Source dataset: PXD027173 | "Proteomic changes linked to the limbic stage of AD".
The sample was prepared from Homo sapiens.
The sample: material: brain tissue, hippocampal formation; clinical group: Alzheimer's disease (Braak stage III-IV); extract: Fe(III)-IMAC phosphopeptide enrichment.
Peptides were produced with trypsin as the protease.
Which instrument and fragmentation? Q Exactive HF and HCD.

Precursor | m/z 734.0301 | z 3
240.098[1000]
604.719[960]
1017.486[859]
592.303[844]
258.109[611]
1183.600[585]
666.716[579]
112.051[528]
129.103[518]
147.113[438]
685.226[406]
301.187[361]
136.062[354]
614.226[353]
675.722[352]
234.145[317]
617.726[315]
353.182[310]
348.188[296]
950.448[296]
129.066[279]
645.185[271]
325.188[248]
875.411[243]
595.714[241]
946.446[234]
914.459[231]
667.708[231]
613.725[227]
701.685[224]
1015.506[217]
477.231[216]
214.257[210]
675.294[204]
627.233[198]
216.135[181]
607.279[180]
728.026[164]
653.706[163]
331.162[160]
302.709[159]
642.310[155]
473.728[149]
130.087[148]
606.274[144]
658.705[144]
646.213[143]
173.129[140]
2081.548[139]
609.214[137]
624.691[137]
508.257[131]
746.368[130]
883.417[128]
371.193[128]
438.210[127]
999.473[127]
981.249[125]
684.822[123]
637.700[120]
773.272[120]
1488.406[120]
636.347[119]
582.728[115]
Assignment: KGEGTTTAEAAPATGSKPDEPGK
How sure: 0.90
PTMs: none
Elemental formula: C91H150N26O37
Calculated monoisotopic mass: 2199.0655 Da
Precursor error: +1.3 ppm
Explained intensity: 33%
Cleavages seen: 9 of 22
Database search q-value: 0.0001
Protein: Neuromodulin (GAP43, P17677)
Protein positions: 81-103
Measured neutral mass: 2199.068 Da
Residues whose order the peaks leave open: K1-A8, P12-A13, G15-K17, P18-E20, P21-G22
Peak labels:
ion	m/z
y1-H2O	129.103
y1-NH3	130.087
y1	147.113
y3	301.187
b9(2+)	438.210
b10(2+)	473.728
y10(2+)	508.257
y12(2+)	592.303
y6	642.310
precursor-H2O(3+)	728.026
b8	746.368
b9	875.411
y9	914.459
b10	946.446
b20(2+)	950.448
b11-H2O	999.473
y10	1015.506
b11	1017.486
y12	1183.600